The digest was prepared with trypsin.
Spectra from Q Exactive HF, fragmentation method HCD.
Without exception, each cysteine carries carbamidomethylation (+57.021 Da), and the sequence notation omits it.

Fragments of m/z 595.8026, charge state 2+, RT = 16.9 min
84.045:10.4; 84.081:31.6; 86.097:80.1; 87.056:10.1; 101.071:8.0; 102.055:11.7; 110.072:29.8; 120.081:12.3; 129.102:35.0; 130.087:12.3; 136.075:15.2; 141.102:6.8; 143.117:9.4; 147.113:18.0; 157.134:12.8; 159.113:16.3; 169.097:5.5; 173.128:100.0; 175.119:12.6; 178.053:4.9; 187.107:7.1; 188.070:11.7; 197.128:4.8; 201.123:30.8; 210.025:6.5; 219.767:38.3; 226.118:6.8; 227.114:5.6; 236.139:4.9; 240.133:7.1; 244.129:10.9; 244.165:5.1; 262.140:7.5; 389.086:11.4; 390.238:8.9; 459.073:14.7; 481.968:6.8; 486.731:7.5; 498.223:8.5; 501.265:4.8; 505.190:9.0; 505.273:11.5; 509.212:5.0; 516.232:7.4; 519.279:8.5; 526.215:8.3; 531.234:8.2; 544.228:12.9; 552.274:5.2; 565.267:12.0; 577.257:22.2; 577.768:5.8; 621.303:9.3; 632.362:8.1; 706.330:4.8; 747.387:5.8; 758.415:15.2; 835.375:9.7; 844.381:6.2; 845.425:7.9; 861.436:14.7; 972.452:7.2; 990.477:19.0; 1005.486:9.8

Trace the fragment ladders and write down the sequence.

A precursor at m/z 595.8026 with charge 2+ means a neutral mass of 1189.591 Da.

y series, read from the C-terminus, beginning at water plus a proton (19.018):
y1 147.113: +128.095 = K
y2 262.140: +115.027 = D
y3 390.238: +128.098 = K
y4 519.279: +129.041 = E
y5 632.362: +113.083 = L/I
y6 747.387: +115.025 = D
y7 861.436: +114.049 = N
y8 990.477: +129.041 = E
Subtracting the last y ion from MH+: 200.12 = a gap that fits L/I + S, or T + V (order open)

That gives {200.12}ENDLEKDK; these steps do not settle the rest. L stands for leucine or isoleucine, which have the same mass.

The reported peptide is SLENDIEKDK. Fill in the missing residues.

SL weighs 200.116, for the gap of 200.12.
Total: 1189.583 Da calculated, 1189.591 Da from the precursor.

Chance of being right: 0.90
Labelled peaks:
immonium E-H2O 84.045
immonium K-NH3 84.081
immonium L/I 86.097
immonium N 87.056
immonium E 102.055
y_1-H2O 129.102
y_1-NH3 130.087
y_1 147.113
a_2 173.128
b_2 201.123
y_2-H2O 244.129
y_2 262.140
y_3 390.238
y_8-H2O++ 486.731
y_4-H2O 501.265
y_4 519.279
y_9++ 552.274
y_5 632.362
y_6 747.387
y_7 861.436
y_8-H2O 972.452
y_8 990.477